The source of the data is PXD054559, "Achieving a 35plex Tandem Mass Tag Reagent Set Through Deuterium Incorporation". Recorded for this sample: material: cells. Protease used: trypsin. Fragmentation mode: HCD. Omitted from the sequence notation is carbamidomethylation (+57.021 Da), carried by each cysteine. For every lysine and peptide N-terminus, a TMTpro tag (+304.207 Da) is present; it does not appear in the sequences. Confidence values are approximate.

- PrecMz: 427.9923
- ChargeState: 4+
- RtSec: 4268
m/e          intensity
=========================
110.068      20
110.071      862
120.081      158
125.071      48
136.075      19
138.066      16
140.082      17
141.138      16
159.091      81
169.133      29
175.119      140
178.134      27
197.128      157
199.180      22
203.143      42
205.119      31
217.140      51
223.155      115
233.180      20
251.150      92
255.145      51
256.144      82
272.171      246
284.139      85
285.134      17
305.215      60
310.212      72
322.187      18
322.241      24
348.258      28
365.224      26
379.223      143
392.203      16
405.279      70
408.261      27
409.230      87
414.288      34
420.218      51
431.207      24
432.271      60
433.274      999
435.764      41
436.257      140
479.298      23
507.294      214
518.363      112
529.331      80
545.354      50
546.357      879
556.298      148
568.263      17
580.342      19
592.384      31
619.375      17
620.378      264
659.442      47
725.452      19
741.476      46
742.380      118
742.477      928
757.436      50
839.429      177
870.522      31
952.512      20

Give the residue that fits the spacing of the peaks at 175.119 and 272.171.
They sit 97.052 apart, and that matches proline (P) (residue mass 97.053).

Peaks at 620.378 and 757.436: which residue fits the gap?
The two peaks differ by 137.058; this matches histidine (H), residue mass 137.059.

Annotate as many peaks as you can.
{"175.12": "y1 +R", "272.17": "y2 +P", "409.23": "y3 +H", "205.12": "y3++", "556.30": "y4 +F", "742.38": "y5 +W", "839.43": "y6 +P", "420.22": "y6++", "952.51": "y7 +L", "436.26": "b1 +M", "507.29": "b2 +A", "620.38": "b3 +L", "757.44": "b4 +H", "379.22": "b4++", "870.52": "b5 +L", "435.76": "b5++", "255.15": "y2-NH3", "392.20": "y3-NH3", "408.26": "a1", "479.30": "a2", "592.38": "a3", "223.16": "internal-LH-CO", "251.15": "internal-LH", "256.14": "internal-PW-CO", "284.14": "internal-PW", "285.13": "internal-FH", "322.19": "internal-ALH", "431.21": "internal-PWF", "568.26": "internal-PWFH", "110.07": "imm H", "120.08": "imm F", "159.09": "imm W", "305.22": "whole tag"}

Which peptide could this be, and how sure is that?
MALHLPWFHPR
Match probability: 99%
Alternative assignments: nothing close

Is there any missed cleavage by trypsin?
Missed cleavages: none.